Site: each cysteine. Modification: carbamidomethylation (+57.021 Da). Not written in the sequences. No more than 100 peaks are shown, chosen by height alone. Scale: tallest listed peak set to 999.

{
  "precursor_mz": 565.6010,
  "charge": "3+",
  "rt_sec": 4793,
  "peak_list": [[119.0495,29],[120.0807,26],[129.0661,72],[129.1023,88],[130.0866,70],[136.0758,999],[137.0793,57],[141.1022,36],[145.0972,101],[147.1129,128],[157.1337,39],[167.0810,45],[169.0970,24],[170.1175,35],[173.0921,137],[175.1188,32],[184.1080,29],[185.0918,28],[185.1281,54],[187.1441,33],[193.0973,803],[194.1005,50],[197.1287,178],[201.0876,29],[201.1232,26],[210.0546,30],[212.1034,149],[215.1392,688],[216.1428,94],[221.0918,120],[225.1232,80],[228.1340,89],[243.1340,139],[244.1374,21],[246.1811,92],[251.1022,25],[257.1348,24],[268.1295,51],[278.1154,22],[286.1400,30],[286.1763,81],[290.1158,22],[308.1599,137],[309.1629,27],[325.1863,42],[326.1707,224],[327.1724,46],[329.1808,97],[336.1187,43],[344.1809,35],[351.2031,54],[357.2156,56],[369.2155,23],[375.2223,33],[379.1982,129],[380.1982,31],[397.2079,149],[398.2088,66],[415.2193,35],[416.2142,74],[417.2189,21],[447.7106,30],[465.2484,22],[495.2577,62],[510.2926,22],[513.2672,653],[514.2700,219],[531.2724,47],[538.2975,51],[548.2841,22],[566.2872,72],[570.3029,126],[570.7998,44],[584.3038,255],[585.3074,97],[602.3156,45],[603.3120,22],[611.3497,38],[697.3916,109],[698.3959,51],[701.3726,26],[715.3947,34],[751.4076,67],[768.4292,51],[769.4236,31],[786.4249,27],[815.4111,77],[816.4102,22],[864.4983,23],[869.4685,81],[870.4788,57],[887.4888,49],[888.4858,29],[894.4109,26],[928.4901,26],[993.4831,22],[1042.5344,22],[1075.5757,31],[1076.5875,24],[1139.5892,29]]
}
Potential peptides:
* GYGDYPNIGM[Oxidation]HVEVK (confidence 99%)
Modifications: oxidation on M10
Elemental formula: C75H111N19O24S
Theoretical neutral mass: 1693.7770 Da
Error: +2.5 ppm
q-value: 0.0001
Fragment annotation:
  147.1129 y(1)
  246.1811 y(2)
  375.2223 y(3)
  611.3497 y(5)
  815.4111 y(7)
  928.4901 y(8)
  1042.5344 y(9)
  1139.5892 y(10)
  570.3029 y(10)^2+
  221.0918 b(2)
  278.1154 b(3)
  129.1023 y(1)-H2O
  130.0866 y(1)-NH3
  357.2156 y(3)-H2O
  751.4076 y(7)-CH4SO
  864.4983 y(8)-CH4SO
  513.2672 y(9)-NH3^2+
  538.2975 y(10)-CH4SO^2+
  193.0973 a(2)
  184.1080 int PN-CO
  212.1034 int PN
  228.1340 int NI
  325.1863 int PNI
  336.1187 int YGD
  465.2484 int HVEV
  136.0758 immonium Y
  137.0793 immonium Y isotope
  194.1005 a(2) isotope
  570.7998 y(10)^2+ isotope
  816.4102 y(7) isotope

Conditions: Species listed for the study: Caenorhabditis elegans and Homo sapiens. Protease used: trypsin. Which instrument and fragmentation? Q Exactive HF and HCD.